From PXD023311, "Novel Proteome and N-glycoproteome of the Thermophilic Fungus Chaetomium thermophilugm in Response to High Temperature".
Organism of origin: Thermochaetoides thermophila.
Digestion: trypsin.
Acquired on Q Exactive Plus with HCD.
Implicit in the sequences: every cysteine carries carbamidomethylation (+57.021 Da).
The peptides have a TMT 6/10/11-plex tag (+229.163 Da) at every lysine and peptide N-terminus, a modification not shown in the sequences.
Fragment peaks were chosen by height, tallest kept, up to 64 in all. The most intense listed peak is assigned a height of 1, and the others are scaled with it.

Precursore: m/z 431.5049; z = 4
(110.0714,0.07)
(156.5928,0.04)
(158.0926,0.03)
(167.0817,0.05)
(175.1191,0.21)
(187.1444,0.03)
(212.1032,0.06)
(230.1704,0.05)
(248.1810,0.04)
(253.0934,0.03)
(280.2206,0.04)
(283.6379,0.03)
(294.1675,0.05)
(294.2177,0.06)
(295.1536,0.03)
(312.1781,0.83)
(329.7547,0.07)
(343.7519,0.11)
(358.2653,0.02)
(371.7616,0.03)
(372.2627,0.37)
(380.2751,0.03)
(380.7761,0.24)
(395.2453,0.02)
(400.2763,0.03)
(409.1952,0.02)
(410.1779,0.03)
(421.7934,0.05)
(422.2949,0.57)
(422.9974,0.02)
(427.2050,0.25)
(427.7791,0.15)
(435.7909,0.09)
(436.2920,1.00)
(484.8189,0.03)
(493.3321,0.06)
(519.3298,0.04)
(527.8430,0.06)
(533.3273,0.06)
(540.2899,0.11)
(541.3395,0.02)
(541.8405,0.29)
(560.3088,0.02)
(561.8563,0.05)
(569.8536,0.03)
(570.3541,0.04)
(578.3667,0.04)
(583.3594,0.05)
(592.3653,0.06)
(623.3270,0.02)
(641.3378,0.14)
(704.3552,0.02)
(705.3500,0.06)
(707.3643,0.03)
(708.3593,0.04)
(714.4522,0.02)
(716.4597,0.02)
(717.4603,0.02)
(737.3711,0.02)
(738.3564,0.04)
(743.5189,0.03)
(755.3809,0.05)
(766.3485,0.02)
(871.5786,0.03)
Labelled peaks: 175.1191 is y1; 312.1781 is y2; 156.5928 is y2++; 427.2050 is y3; 540.2899 is y4; 641.3378 is y5; 755.3809 is y6; 294.2177 is b1++; 343.7519 is b2++; 743.5189 is b3; 372.2627 is b3++; 871.5786 is b4; 436.2920 is b4++; 484.8189 is b5++; 541.8405 is b6++; 592.3653 is b7++; 158.0926 is y1-NH3; 294.1675 is y2-H2O; 295.1536 is y2-NH3; 409.1952 is y3-H2O; 410.1779 is y3-NH3; 623.3270 is y5-H2O; 737.3711 is y6-H2O; 738.3564 is y6-NH3; 427.7791 is b4-NH3++; 533.3273 is b6-NH3++; 583.3594 is b7-H2O++; 212.1032 is internal-PN; 253.0934 is internal-DH; 110.0714 is immonium H; 230.1704 is tag ion
Rank 1: KVGQPNTIDHR
Conf.: 0.99
Intensity explained: 69%
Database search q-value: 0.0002
Protein: Inorganic pyrophosphatase (CTHT_0054290, G0SBP3)
Residues: 105-115
Protein's organism: Chaetomium thermophilum
Order taken from the database: none